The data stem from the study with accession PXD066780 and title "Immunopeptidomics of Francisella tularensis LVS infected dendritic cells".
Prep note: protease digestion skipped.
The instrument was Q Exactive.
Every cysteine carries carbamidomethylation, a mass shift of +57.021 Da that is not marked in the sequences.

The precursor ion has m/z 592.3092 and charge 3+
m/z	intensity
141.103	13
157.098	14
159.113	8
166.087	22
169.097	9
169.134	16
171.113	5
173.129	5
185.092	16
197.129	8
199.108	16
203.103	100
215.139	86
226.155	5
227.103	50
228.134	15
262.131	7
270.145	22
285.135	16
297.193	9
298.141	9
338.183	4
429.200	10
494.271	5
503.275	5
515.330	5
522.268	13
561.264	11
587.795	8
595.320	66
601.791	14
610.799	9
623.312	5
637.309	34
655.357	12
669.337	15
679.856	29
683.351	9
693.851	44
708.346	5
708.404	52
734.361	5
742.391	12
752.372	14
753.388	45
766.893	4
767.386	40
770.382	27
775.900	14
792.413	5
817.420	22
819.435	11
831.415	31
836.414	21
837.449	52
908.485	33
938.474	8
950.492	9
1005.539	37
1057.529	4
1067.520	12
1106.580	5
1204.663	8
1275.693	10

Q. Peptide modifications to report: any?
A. No, none to report.

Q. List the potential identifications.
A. SPTVHFTPAEISRSVF
Estimated confidence: confident

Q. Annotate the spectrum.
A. 166.087 -> y1, 595.320 -> y5, 708.404 -> y6, 837.449 -> y7, 908.485 -> y8, 1005.539 -> y9, 503.275 -> y9(2+), 1106.580 -> y10, 185.092 -> b2, 522.268 -> b5, 669.337 -> b6, 770.382 -> b7, 938.474 -> b9, 1067.520 -> b10, 819.435 -> y7-18, 494.271 -> y9-18(2+), 752.372 -> b7-18, 157.098 -> a2, 742.391 -> a7, 270.145 -> internal TPA, 298.141 -> internal PAE, 338.183 -> internal TVH, 683.351 -> internal PTVHFT

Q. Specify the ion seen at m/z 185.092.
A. That peak, m/z 185.092, is b2: the first 2 residues (SP), charge 1+.